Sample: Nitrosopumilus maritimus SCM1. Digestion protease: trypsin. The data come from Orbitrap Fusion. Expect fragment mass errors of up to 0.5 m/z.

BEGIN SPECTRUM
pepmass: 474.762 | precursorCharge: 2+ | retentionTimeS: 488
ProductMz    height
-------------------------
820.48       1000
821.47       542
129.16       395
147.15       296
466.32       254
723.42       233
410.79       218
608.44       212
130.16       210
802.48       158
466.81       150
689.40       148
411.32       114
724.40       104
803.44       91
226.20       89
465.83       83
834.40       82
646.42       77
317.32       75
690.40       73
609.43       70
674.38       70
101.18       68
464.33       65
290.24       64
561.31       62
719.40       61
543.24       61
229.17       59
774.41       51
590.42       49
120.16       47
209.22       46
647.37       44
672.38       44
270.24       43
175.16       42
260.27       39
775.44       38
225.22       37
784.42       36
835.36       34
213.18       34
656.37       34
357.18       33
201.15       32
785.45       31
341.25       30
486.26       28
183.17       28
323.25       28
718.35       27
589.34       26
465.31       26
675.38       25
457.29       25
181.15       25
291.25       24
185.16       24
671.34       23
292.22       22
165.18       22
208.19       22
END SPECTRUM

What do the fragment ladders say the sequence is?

At charge 2+, a precursor m/z of 474.762 gives a neutral mass of 947.509 Da.

The y series is read from the C-terminus and starts from water plus a proton (19.018):
y1 147.15: +128.13 = K/Q
y2 260.27: +113.12 = L/I
y3 317.32: +57.05 = G
y4 464.33: +147.01 = F
y6 608.44: +144.11 = possibly G + S (order not shown)
y7 723.42: +114.98 = D
y8 820.48: +97.06 = P
What is left from the last y ion to MH+: 128.04 = K/Q

The b-ion series, read from the N-terminus, with a start of 1.007 (one proton):
b2 226.20: +225.19 = possibly K/Q + P (order not shown)
b3 341.25: +115.05 = D
b? 689.40: +348.15 = an unresolved gap
b? 802.48: +113.08 = L/I
Delta mass, final b ion to full peptide (MH+ minus water): 128.03 = K/Q

Sequence with mass gaps: (K/Q)PD<144.11>FGL(K/Q). Leu and Ile weigh the same, so both are written L.

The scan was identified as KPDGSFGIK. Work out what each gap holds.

144.11 = GS (calculated 144.053)
The whole peptide comes to 947.508 Da, against 947.509 measured.

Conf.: very strong, 99%
Interpreted peaks:
| m/z | ion |
|---|---|
| 147.15 | y1 |
| 260.27 | y2 |
| 317.32 | y3 |
| 464.33 | y4 |
| 608.44 | y6 |
| 723.42 | y7 |
| 820.48 | y8 |
| 410.79 | y8²⁺ |
| 226.20 | b2 |
| 341.25 | b3 |
| 689.40 | b7 |
| 802.48 | b8 |
| 129.16 | y1-H2O |
| 590.42 | y6-H2O |
| 208.19 | b2-H2O |
| 209.22 | b2-NH3 |
| 323.25 | b3-H2O |
| 671.34 | b7-H2O |
| 672.38 | b7-NH3 |
| 784.42 | b8-H2O |
| 101.18 | a1 |
| 457.29 | a5 |
| 465.83 | precursor-H2O²⁺ |
| 120.16 | Imm-F |
| 465.31 | y4 M+1 |
| 609.43 | y6 M+1 |
| 690.40 | b7 M+1 |
| 724.40 | y7 M+1 |
| 821.47 | y8 M+1 |